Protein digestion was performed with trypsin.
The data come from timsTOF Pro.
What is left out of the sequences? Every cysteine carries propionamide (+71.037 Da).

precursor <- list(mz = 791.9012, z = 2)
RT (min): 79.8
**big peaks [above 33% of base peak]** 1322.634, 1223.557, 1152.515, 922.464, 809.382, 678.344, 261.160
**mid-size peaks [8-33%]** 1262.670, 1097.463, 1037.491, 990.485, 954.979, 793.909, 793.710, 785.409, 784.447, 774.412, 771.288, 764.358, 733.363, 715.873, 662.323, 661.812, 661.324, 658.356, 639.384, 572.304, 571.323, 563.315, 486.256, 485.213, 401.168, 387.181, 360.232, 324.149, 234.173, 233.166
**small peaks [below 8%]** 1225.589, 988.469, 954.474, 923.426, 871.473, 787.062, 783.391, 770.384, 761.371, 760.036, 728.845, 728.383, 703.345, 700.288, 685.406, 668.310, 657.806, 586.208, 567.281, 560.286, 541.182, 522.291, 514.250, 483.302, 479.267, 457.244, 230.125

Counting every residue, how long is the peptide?
Its length is 14 residues.

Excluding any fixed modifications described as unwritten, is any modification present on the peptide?
Negative.

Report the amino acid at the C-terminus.
R, that is, arginine.

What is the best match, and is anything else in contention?
FLVADDIMDSSLTR
How sure: 0.99
Competing matches: none in contention

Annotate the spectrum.
a2 (233.166), b2 (261.160), b3 (360.232), int VADD (401.168), y5 (563.315), b6 (661.324), y12(2+) (661.812), y6 (678.344), b7 (774.412), precursor-NH3(2+) (783.391), y7 (809.382), y8 (922.464), y9 (1037.491), y10 (1152.515), y11 (1223.557), y12 (1322.634)

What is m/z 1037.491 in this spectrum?
m/z: 1037.491 | Ion: y9 | Description: the last 9 residues (DIMDSSLTR), charge 1+

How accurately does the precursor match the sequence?
+10.7 ppm, based on a calculated m/z of 791.8927.

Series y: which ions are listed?
y5, y6, y7, y8, y9, y10, y11 and y12.

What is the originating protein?
Farnesyl pyrophosphate synthase (FDPS, P14324), residues 165 to 178.